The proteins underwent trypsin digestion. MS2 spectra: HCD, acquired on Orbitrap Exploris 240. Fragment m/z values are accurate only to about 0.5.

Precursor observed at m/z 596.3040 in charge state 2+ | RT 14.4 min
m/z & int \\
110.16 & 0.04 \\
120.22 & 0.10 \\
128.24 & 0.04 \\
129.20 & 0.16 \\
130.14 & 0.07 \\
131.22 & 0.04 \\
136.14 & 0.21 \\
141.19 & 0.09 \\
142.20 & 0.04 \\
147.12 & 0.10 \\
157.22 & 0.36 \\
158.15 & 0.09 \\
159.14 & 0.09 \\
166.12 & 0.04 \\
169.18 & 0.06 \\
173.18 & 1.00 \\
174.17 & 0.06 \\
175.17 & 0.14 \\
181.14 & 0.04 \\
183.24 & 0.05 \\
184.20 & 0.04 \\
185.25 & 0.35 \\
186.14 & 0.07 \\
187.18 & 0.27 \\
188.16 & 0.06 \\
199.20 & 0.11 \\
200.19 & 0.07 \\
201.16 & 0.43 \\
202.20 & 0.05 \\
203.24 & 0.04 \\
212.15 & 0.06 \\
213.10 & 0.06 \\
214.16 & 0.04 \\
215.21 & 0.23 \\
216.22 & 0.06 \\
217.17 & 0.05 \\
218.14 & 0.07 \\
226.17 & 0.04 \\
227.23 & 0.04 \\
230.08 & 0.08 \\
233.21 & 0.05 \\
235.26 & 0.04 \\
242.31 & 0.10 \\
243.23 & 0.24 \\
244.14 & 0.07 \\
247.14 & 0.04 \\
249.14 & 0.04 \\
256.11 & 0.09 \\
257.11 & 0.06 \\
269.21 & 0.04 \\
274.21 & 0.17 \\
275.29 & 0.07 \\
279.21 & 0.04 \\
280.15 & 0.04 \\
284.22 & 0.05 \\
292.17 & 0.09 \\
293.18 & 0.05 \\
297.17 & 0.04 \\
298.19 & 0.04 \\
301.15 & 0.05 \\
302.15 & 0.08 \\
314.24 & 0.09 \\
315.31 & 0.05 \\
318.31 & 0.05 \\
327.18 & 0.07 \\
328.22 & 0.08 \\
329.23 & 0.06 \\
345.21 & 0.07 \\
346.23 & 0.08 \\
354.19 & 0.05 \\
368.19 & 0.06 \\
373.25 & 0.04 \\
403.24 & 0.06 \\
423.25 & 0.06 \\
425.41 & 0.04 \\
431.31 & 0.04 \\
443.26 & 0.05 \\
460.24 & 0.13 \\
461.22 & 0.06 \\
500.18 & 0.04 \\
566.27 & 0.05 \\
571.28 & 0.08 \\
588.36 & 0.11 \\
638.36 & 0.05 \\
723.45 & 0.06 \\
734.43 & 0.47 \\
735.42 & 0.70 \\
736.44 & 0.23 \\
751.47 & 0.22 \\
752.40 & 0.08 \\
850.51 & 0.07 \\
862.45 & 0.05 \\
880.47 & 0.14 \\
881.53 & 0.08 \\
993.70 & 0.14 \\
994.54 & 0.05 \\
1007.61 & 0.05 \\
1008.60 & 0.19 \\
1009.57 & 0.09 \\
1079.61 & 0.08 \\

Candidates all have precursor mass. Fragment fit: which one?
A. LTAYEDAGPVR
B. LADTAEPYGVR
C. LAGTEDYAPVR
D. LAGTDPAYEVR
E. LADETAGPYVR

D; LAGTDPAYEVR.

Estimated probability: 99%
Identified fragments: imm Y = 136.14, a2+ = 157.22, y1+ = 175.17, b2+ = 185.25, b3+ = 242.31, y2+ = 274.21, y3+ = 403.24, y4+ = 566.27, y6+ = 734.43, y9+ = 1007.61